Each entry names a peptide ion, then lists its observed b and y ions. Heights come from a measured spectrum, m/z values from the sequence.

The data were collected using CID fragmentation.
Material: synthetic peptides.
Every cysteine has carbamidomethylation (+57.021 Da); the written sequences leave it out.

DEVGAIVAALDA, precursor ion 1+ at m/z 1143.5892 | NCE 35
• 559.309 20 = y6
• 585.288 60 = b6
• 672.393 20 = y7
• 684.356 120 = b7
• 755.393 160 = b8
• 800.451 10 = y9
• 826.430 620 = b9
• 899.520 10 = y10
• 939.515 1000 = b10
• 1028.562 20 = y11
• 1054.542 750 = b11

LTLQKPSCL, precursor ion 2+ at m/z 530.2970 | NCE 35
• 215.139 560 = b2
• 292.133 30 = y2
• 328.223 260 = b3
• 341.218 20 = b6++
• 379.165 20 = y3
• 423.231 1000 = y7++
• 456.282 340 = b4
• 464.750 200 = b8++
• 473.755 10 = y8++
• 476.217 410 = y4
• 584.377 210 = b5
• 604.312 430 = y5
• 732.371 600 = y6
• 768.461 30 = b7
• 845.455 950 = y7
• 928.492 50 = b8

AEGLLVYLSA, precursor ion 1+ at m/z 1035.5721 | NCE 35
• 484.277 40 = b5
• 552.303 40 = y5
• 583.345 190 = b6
• 665.387 20 = y6
• 746.408 430 = b7
• 778.471 20 = y7
• 835.492 50 = y8
• 859.492 1000 = b8
• 946.524 600 = b9

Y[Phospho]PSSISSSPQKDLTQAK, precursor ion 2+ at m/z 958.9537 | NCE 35
• 341.090 100 = b2
• 346.208 70 = y3
• 428.122 140 = b3
• 447.256 210 = y4
• 515.154 120 = b4
• 558.306 20 = y10++
• 560.340 420 = y5
• 601.822 20 = y11++
• 621.774 10 = b11++
• 628.238 220 = b5
• 645.338 100 = y12++
• 675.367 290 = y6
• 679.287 110 = b12++
• 701.880 90 = y13++
• 715.270 60 = b6
• 735.829 40 = b13++
• 745.396 480 = y14++
• 786.353 40 = b14++
• 788.912 1000 = y15++
• 802.302 80 = b7
• 803.462 160 = y7
• 837.439 300 = y16++
• 850.382 100 = b15++
• 885.901 290 = b16++
• 889.334 110 = b8
• 931.521 180 = y8
• 986.387 20 = b9
• 1028.573 1000 = y9
• 1114.445 120 = b10
• 1115.605 460 = y10
• 1202.638 350 = y11
• 1242.540 90 = b11
• 1289.670 870 = y12
• 1357.567 380 = b12
• 1402.754 160 = y13
• 1470.651 210 = b13
• 1489.786 30 = y14
• 1571.699 50 = b14
• 1576.818 50 = y15
• 1699.757 80 = b15
• 1770.795 40 = b16

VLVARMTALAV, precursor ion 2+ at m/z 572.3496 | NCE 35
• 189.123 70 = y2
• 213.160 30 = b2
• 302.207 50 = y3
• 312.228 30 = b3
• 373.245 50 = y4
• 421.749 20 = b8++
• 466.273 30 = y9++
• 474.292 10 = y5
• 478.292 220 = b9++
• 513.810 1000 = b10++
• 522.815 40 = y10++
• 539.366 20 = b5
• 670.407 20 = b6
• 761.434 20 = y7
• 771.455 140 = b7
• 832.471 40 = y8
• 842.492 130 = b8
• 931.539 70 = y9
• 955.576 300 = b9
• 1026.613 50 = b10

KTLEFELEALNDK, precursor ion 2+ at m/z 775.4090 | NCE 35
• 230.150 30 = b2
• 262.140 80 = y2
• 343.234 50 = b3
• 345.177 10 = y6++
• 376.183 240 = y3
• 401.719 10 = y7++
• 431.239 10 = b7++
• 472.277 140 = b4
• 489.267 200 = y4
• 531.279 20 = b9++
• 539.774 20 = y9++
• 560.304 540 = y5
• 587.821 20 = b10++
• 604.296 20 = y10++
• 619.345 160 = b5
• 644.843 70 = b11++
• 660.838 20 = y11++
• 689.346 320 = y6
• 702.356 80 = b12++
• 711.362 80 = y12++
• 748.388 310 = b6
• 802.430 460 = y7
• 861.472 270 = b7
• 931.473 480 = y8
• 990.514 420 = b8
• 1061.551 370 = b9
• 1078.542 1000 = y9
• 1174.635 380 = b10
• 1207.584 490 = y10
• 1288.678 180 = b11
• 1320.668 630 = y11
• 1403.705 510 = b12
• 1421.716 890 = y12

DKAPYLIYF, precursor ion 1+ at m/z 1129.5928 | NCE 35
• 442.234 10 = y3
• 555.318 10 = y4
• 575.282 50 = b5
• 688.366 200 = b6
• 718.381 10 = y5
• 801.451 1000 = b7
• 815.434 390 = y6
• 886.471 170 = y7
• 964.514 860 = b8
• 1014.566 130 = y8

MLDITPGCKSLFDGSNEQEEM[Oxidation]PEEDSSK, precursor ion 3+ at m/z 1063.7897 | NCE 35
• 321.177 10 = y3
• 360.159 60 = b3
• 436.204 40 = y4
• 473.243 20 = b4
• 565.246 40 = y5
• 574.291 100 = b5
• 662.764 20 = y11++
• 694.289 10 = y6
• 739.855 20 = b13++
• 784.307 20 = y13++
• 791.342 570 = y7
• 811.881 10 = b15++
• 827.823 20 = y14++
• 856.334 40 = y15++
• 868.903 20 = b16++
• 888.395 20 = b8
• 913.847 40 = y16++
• 933.424 100 = b17++
• 938.377 180 = y8
• 987.381 80 = y17++
• 997.453 90 = b18++
• 1016.490 30 = b9
• 1043.923 60 = y18++
• 1067.420 10 = y9
• 1087.439 10 = y19++
• 1103.522 10 = b10
• 1126.496 80 = b20++
• 1151.487 30 = y20++
• 1196.462 130 = y10
• 1200.014 310 = b21++
• 1216.606 50 = b11
• 1231.502 20 = y21++
• 1260.013 50 = y22++
• 1308.539 1000 = y23++
• 1313.061 50 = b23++
• 1324.521 60 = y11
• 1359.063 350 = y24++
• 1363.675 60 = b12
• 1377.583 70 = b24++
• 1415.605 70 = y25++
• 1435.096 60 = b25++
• 1453.563 40 = y12
• 1473.119 70 = y26++
• 1478.702 70 = b13
• 1529.661 20 = y27++
• 1535.723 20 = b14
• 1567.606 10 = y13
• 1622.755 20 = b15
• 1711.660 40 = y15
• 1736.798 10 = b16
• 1826.687 20 = y16
• 1865.841 10 = b17

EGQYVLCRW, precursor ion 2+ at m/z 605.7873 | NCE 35
• 205.097 30 = y1
• 315.130 30 = b3
• 361.198 100 = y2
• 448.726 20 = y6++
• 478.193 40 = b4
• 503.742 80 = b8++
• 512.755 40 = y7++
• 521.229 250 = y3
• 541.266 20 = y8++
• 577.262 1000 = b5
• 634.313 550 = y4
• 690.346 50 = b6
• 733.381 140 = y5
• 850.376 10 = b7
• 896.445 100 = y6
• 1006.477 50 = b8